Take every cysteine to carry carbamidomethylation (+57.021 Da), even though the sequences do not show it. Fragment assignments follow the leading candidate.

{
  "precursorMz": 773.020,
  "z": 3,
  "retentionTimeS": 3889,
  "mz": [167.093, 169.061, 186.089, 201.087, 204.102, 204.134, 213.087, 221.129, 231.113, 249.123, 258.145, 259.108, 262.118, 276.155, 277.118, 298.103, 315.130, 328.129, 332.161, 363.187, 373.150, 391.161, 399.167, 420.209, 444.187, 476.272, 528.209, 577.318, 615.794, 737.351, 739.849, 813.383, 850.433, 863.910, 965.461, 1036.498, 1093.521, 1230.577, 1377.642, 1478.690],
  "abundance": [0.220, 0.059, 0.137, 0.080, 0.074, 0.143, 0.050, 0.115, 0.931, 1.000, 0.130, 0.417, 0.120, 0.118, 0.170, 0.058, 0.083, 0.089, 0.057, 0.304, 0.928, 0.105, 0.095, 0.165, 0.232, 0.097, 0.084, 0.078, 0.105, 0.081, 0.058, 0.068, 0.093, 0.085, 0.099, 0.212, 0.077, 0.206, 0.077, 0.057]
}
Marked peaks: none made
Peptide candidates: no peptide assigned
Neutral mass: 2316.038 Da

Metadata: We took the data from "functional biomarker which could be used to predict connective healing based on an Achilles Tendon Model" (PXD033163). Organism: Homo sapiens. Sample conditions: material: Achilles tendon biopsy; clinical group: acute Achilles tendon rupture; method: C18 nanoLC, Q Exactive HF, data-dependent HCD. The protease used was trypsin. Fragmentation method: HCD.